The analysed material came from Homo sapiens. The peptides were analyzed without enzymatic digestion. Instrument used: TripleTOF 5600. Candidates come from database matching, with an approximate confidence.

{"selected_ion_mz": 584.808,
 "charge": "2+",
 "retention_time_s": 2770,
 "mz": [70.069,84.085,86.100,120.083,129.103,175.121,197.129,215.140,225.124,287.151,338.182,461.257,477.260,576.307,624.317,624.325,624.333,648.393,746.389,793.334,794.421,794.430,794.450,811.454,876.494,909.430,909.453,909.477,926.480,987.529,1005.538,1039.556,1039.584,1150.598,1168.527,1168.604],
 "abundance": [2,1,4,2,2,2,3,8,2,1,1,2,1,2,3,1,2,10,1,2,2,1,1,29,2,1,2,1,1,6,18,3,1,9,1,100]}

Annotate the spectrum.
immonium F	120.083
a(2)	215.140
b(2)-H2O	225.124
y(2)	338.182
y(3)-NH3	477.260
y(4)-NH3	624.325
y(6)-NH3	794.430
y(6)	811.454
y(7)-NH3	909.453
y(7)	926.480
b(8)	987.529
y(8)	1039.556
precursor	1168.604

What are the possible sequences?
ELDGLFRRY
Confidence: 99%
Other possibilities: n/a

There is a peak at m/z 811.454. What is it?
The peak at m/z 811.454 belongs to y(6), i.e. the last 6 residues (GLFRRY), charge 1+.

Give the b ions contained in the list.
b8.

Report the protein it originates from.
Myocyte-specific enhancer factor 2D (MEF2D, Q14814), residues 123 to 131.